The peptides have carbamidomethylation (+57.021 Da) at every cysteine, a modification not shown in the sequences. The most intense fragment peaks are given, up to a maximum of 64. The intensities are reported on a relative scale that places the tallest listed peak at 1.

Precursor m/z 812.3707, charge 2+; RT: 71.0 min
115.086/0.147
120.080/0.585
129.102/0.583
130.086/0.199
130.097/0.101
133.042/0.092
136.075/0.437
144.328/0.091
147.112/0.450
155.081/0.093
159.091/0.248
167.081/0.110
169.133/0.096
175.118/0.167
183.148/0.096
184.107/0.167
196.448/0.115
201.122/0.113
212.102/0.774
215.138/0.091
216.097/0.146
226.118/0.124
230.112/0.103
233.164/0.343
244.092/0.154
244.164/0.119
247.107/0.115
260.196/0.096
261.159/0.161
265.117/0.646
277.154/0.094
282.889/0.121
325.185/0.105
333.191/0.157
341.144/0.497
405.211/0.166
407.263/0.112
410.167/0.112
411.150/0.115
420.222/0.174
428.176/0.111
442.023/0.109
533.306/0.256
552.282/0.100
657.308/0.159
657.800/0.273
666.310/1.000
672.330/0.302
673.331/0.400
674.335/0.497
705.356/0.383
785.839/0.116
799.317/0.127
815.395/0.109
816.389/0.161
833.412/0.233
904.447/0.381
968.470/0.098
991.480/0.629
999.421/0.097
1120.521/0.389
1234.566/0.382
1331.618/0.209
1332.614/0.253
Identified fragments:
| m/z | ion |
|---|---|
| 147.112 | y1 +K |
| 333.191 | y2 +W |
| 420.222 | y3 +S |
| 533.306 | y4 +L |
| 705.356 | y6 +GD |
| 833.412 | y7 +Q |
| 904.447 | y8 +A |
| 991.480 | y9 +S |
| 1120.521 | y10 +E |
| 1234.566 | y11 +N |
| 1331.618 | y12 +P |
| 666.310 | y12²⁺ |
| 129.102 | y1-H2O |
| 130.086 | y1-NH3 |
| 815.395 | y7-H2O |
| 816.389 | y7-NH3 |
| 657.308 | y12-H2O²⁺ |
| 657.800 | y12-NH3²⁺ |
| 265.117 | a2 |
| 184.107 | PN-CO internal |
| 201.122 | LS internal |
| 212.102 | PN internal |
| 216.097 | NE-CO internal |
| 244.092 | NE internal |
| 341.144 | PNE internal |
| 428.176 | PNES internal |
| 136.075 | immonium Y |
| 159.091 | immonium W |
| 1332.614 | y12 isotope |
Proposed peptides:
  EYPNESAQGDLSWK | 99%
Elemental formula: C71H102N18O26 | Theoretical neutral mass: 1622.7213 Da | Precursor error: +3.4 ppm | Matched intensity: 64% | Bonds covered: 11 of 13 | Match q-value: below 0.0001 | From protein: Probable cytosolic iron-sulfur protein assembly protein CIAO1 (CIAO1, A0A671XZ00) | Position in protein: 223-236 | Organism: Sparus aurata | Observed mass: 1622.727 Da | Stretches of unproven order: E1-Y2, G9-D10

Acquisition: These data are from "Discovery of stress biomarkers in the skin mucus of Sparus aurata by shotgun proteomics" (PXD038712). The sample analysed here came from Sparus aurata. Recorded for this sample: material: skin mucus; treatment: hypoxia. The enzyme used for digestion was trypsin. Measurements were performed with Q Exactive as the instrument.